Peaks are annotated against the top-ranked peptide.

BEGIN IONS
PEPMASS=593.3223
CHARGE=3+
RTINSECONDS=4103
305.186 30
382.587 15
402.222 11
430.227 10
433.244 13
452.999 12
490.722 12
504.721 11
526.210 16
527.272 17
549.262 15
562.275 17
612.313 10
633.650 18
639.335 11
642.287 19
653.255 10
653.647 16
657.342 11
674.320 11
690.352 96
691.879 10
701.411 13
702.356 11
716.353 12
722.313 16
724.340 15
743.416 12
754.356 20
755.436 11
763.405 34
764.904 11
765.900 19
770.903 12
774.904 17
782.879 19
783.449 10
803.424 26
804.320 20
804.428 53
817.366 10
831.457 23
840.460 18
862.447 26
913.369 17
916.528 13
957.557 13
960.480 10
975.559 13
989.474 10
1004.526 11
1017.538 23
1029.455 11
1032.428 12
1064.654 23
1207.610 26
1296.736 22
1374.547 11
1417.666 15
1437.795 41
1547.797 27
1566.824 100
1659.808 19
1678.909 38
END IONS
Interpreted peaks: y3 (305.186) | y4 (433.244) | y5 (562.275) | y6 (690.352) | y7 (803.424) | y7(2+) (402.222) | y8 (916.528) | y9 (1017.538) | y10 (1207.610) | y14 (1678.909) | b8 (975.559) | b13(2+) (765.900) | y13-H2O (1547.797) | y13-NH3(2+) (774.904) | y14-NH3(2+) (831.457) | b6-H2O (743.416) | b8-H2O (957.557)
Sequences that fit:
- VLETKW(kyn)TLLQEQGTK (prob. 75%)
- something unlisted (prob. 25%)

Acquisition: The sample originates from Homo sapiens. Sample details: material: esophageal biopsy. Protease for the digest: trypsin. Acquisition instrument: timsTOF Pro 2.